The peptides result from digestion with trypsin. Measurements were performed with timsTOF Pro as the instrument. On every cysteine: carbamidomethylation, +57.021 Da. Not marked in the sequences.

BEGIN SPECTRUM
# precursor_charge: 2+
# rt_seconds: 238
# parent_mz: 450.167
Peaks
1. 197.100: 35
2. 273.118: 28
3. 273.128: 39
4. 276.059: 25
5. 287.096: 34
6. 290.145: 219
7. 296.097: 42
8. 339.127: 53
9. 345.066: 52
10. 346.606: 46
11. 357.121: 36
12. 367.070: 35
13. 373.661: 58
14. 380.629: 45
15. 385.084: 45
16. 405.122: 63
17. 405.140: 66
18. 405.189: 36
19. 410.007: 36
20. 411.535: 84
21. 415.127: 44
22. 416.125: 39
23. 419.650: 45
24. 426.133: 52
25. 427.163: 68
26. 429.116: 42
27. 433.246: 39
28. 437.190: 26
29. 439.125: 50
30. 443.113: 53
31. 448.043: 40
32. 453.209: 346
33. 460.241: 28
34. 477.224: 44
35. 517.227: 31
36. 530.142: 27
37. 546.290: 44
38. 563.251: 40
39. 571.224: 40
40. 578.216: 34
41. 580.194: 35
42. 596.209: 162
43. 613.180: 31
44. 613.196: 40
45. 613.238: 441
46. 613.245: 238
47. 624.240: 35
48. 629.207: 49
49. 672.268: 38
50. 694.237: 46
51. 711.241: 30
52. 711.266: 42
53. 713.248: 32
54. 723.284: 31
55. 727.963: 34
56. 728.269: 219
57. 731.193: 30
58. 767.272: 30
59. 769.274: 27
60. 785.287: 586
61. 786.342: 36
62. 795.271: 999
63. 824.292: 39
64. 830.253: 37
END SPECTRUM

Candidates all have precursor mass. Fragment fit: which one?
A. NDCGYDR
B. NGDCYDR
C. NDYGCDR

Result: B, NGDCYDR. Tally of matched b and y ions: 3 for A, 6 for B and 2 for C.

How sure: almost certain
Peak assignments: 290.145 (y2) | 453.209 (y3) | 613.238 (y4) | 728.269 (y5) | 785.287 (y6) | 287.096 (b3) | 273.118 (y2-17) | 596.209 (y4-17) | 711.241 (y5-17) | 767.272 (y6-18) | 429.116 (b4-18) | 439.125 (internal-DCY)